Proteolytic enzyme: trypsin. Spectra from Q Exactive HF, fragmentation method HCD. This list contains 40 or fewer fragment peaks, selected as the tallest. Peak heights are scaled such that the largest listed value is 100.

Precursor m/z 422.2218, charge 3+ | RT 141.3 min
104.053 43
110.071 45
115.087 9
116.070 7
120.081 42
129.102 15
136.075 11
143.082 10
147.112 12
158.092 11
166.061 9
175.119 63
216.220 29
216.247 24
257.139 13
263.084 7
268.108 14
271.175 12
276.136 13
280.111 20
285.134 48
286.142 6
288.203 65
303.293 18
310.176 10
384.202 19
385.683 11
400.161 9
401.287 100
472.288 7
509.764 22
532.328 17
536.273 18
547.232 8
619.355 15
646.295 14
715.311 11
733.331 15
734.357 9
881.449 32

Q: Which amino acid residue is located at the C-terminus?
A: R = arginine.

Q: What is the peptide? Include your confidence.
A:
1. VFHFDSMLLR (very strong, 99%)

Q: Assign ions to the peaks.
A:
y3 401.287
y2 288.203
y1 175.119
internal-FH 285.134
immonium H 110.071
immonium M 104.053
immonium F 120.081
y7 881.449
y8++ 509.764
b3 384.202
y4 532.328
b6 733.331
y5 619.355
b5 646.295
internal-FH-CO 257.139
y2-NH3 271.175
b6-H2O 715.311
y1-NH3 158.092
internal-HFD 400.161
internal-FHFD 547.232